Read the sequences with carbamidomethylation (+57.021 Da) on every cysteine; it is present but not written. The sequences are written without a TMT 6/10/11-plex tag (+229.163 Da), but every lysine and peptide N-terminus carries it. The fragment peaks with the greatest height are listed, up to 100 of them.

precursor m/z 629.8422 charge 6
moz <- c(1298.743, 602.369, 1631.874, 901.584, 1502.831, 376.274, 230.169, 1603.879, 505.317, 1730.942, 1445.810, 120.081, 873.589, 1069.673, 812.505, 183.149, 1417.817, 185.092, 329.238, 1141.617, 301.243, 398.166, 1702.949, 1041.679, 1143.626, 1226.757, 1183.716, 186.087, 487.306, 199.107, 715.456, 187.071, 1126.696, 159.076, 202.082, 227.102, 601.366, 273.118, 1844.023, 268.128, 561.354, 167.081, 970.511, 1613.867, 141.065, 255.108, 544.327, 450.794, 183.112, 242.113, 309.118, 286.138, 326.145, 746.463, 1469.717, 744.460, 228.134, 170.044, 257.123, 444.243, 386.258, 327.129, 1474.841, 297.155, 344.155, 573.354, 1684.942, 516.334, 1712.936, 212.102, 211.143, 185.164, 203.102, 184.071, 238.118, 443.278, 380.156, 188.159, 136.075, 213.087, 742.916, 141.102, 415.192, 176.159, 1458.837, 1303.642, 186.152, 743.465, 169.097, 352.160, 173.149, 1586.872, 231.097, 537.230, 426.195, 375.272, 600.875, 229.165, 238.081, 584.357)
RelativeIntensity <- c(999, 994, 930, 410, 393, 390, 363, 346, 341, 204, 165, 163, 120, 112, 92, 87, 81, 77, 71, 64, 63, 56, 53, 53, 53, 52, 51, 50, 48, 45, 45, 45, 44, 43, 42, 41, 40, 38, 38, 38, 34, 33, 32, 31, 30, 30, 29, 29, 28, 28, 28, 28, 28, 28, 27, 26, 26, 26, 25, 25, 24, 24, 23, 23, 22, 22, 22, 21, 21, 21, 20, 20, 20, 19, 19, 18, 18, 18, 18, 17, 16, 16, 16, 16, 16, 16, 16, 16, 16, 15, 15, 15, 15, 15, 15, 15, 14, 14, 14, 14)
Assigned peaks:
imm. F 120.081
internal-GT-H2O 141.065
internal-PA-CO 141.102
internal-GT 159.076
internal-PA 169.097
internal-PL-CO 183.149
internal-NS-H2O 184.071
internal-TT-H2O 185.092
internal-AN 186.087
internal-GE 187.071
internal-EP-CO 199.107
internal-NS 202.082
internal-TT 203.102
internal-PL 211.143
internal-TE-H2O 213.087
internal-EP 227.102
internal-LN 228.134
intact tag 230.169
internal-TE 231.097
internal-NSA-H2O 255.108
internal-AAN 257.123
internal-GEV-H2O 268.128
internal-NSA 273.118
internal-GEV 286.138
a_1 301.243
b_1 329.238
internal-NSAA 344.155
y_1 376.274
b_2 386.258
internal-PAGGD 398.166
b_3 443.278
y_2-H2O 487.306
y_2 505.317
a_4 516.334
b_4 544.327
internal-GGTK 573.354
y_3-H2O 584.357
y_3 602.369
y_4 715.456
b_12-H2O++ 742.916
y_5 812.505
a_5 873.589
b_5 901.584
a_7 1041.679
b_7 1069.673
b_8 1126.696
b_9 1183.716
b_10 1298.743
a_11 1417.817
b_11 1445.810
a_12 1474.841
b_12 1502.831
a_13 1603.879
b_13-H2O 1613.867
b_13 1631.874
a_14 1702.949
b_14-H2O 1712.936
b_14 1730.942
b_15 1844.023
Candidates:
1. VGGTKPAGGDFGEVLNSAANASATTTEPLPEK (prob. 99%)
Theoretical neutral mass: 3773.0092 Da; Share of listed intensity explained: 89%; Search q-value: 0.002; Protein: Tumor protein D52 (TPD52, P55327); Organism: Homo sapiens; Stretches of unproven order: P6-A7, N16-E27

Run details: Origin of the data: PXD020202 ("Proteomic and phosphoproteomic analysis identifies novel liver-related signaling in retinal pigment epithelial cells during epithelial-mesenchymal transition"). The origin of the sample is Homo sapiens. Conditions of this sample: strain: hiPSC-derived retinal pigment epithelium (from IMR-90 fibroblast iPSCs); material: cells. For digestion, trypsin was used. Data were collected on Q Exactive. Charge deconvolution was applied to those fragments whose charge was readable.